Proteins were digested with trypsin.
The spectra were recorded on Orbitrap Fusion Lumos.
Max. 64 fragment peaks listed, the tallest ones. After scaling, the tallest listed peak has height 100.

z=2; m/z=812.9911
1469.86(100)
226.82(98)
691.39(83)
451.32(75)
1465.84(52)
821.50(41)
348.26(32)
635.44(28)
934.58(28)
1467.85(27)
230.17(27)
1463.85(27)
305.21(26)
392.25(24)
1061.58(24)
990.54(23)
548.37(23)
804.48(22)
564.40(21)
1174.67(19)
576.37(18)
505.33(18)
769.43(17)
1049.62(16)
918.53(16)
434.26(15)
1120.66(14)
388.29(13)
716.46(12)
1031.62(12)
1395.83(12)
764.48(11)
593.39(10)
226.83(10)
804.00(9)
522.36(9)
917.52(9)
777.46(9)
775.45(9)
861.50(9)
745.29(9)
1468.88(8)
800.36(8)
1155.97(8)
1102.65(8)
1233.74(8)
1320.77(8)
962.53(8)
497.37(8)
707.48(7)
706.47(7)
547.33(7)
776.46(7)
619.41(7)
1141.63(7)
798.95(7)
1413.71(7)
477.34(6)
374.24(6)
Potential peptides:
* [+304.2071]-SLADIGEALK[+304.2071] | high, 99%
Share of listed intensity explained: 48% | Bonds covered: 9 of 9 | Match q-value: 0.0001 | Stretches of unproven order: none
Marked peaks:
451.32	y1
564.40	y2
635.44	y3
764.48	y4
821.50	y5
934.58	y6
1049.62	y7
1120.66	y8
1233.74	y9
392.25	b1
505.33	b2
576.37	b3
691.39	b4
804.48	b5
861.50	b6
990.54	b7
1061.58	b8
1174.67	b9
1031.62	y7-H2O
1102.65	y8-H2O
477.34	a2
548.37	a3
804.00	p-H2O 2+
305.21	intact tag